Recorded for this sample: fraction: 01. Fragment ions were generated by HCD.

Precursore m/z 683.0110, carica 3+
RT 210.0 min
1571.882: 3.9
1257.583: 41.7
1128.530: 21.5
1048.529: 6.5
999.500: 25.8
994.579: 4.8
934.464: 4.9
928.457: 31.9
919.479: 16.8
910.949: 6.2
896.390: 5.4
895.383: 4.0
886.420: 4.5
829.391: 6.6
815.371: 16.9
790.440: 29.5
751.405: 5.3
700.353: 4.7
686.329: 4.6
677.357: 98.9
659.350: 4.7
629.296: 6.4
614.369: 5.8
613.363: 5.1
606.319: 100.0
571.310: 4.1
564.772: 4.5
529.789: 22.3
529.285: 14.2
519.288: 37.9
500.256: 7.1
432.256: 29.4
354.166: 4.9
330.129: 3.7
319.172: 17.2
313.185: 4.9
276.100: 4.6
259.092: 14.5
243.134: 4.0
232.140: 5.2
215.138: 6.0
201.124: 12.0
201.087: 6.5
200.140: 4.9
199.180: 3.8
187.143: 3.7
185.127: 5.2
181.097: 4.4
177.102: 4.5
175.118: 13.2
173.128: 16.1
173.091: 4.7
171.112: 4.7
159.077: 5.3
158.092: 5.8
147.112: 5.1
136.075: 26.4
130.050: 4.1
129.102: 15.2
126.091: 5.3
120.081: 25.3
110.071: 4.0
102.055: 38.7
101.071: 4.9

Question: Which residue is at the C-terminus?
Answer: R (arginine).

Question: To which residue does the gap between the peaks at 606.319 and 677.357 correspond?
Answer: The interval measures 71.038 and matches alanine (A), residue mass 71.037.

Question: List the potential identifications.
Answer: {"ADLEKEELAEELASSLSGR": 0.99}

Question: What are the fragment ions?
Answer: 102.055 = Imm-E; 158.092 = y1-NH3; 159.077 = a2; 173.091 = int AE-CO; 173.128 = int SL-CO; 175.118 = y1; 185.127 = int LA; 201.087 = int AE; 201.124 = int SL; 215.138 = int LE-CO; 232.140 = y2; 243.134 = int LE; 259.092 = int EE; 319.172 = y3; 330.129 = int AEE; 432.256 = y4; 500.256 = b9++; 519.288 = y5; 564.772 = b10++; 606.319 = y6; 629.296 = b11++; 659.350 = y7-H2O; 677.357 = y7; 686.329 = b6; 790.440 = y8; 815.371 = b7; 919.479 = y9; 928.457 = b8; 999.500 = b9; 1048.529 = y10; 1128.530 = b10; 1257.583 = b11

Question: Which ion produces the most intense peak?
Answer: Assignment for m/z 606.319: y6, i.e. the last 6 residues (SSLSGR), charge 1+.